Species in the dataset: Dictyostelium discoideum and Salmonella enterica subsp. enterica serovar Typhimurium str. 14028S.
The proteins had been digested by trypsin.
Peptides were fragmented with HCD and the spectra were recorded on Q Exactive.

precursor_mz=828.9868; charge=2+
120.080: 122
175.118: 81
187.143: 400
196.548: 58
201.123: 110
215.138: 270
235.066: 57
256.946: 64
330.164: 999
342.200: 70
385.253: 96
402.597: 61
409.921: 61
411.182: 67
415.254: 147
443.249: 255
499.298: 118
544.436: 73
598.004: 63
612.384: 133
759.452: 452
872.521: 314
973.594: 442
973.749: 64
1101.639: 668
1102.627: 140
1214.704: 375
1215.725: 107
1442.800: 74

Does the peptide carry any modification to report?
No, nothing to report.

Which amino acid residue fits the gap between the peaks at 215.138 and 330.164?
Spacing 115.026 -> aspartate (D), residue mass 115.027.

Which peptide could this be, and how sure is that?
  TLDIIQTIFLNPLR (prob. 99%)

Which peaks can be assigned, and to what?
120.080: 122 imm(F)
175.118: 81 y1
187.143: 400 a2
196.548: 58 n/a
201.123: 110 n/a
215.138: 270 b2
235.066: 57 n/a
256.946: 64 n/a
330.164: 999 b3
342.200: 70 internal LDI
385.253: 96 y3
402.597: 61 n/a
409.921: 61 n/a
411.182: 67 n/a
415.254: 147 a4
443.249: 255 b4
499.298: 118 y4
544.436: 73 n/a
598.004: 63 n/a
612.384: 133 y5
759.452: 452 y6
872.521: 314 y7
973.594: 442 y8
973.749: 64 n/a
1101.639: 668 y9
1102.627: 140 n/a
1214.704: 375 y10
1215.725: 107 n/a
1442.800: 74 n/a

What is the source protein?
Regulator of chromosome condensation domain-containing protein (DDB_G0269934, Q55CR5, Dictyostelium discoideum), residues 1097 to 1110.

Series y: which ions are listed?
y1, y3, y4, y5, y6, y7, y8, y9 and y10.

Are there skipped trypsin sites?
No site was missed.

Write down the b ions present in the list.
b2, b3 and b4.